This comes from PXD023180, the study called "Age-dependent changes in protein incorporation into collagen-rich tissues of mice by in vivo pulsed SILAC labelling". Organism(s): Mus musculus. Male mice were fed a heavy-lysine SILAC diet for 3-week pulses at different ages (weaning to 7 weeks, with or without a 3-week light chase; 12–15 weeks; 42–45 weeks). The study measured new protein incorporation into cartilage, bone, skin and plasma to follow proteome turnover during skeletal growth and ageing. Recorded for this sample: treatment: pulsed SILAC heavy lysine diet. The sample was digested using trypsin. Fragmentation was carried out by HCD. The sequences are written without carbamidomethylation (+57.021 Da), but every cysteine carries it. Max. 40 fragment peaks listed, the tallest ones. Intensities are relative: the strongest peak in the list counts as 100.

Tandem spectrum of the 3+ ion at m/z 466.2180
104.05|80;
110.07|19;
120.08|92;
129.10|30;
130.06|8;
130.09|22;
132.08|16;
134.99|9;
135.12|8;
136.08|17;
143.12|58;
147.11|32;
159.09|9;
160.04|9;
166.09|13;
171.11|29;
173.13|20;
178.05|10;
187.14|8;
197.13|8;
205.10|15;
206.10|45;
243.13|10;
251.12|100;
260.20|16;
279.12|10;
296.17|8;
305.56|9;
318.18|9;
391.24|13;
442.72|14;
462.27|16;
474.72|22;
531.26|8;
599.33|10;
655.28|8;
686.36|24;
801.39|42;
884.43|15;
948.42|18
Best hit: MFGLM[+15.9949]N[+0.9840]SHAMLK
ID confidence: 0.99
Bonds covered: 10 of 11 | Species: Mus musculus
Peak assignments: 104.05 immonium M | 110.07 immonium H | 120.08 immonium F | 129.10 y1-H2O | 130.09 y1-NH3 | 143.12 internal GL-CO | 147.11 y1 | 171.11 internal GL | 205.10 internal FG | 251.12 a2 | 260.20 y2 | 279.12 b2 | 318.18 internal FGL | 391.24 y3 | 442.72 y8-CH4SO++ | 462.27 y4 | 474.72 y8++ | 531.26 y9++ | 599.33 y5 | 686.36 y6 | 801.39 y7 | 884.43 y8-CH4SO | 948.42 y8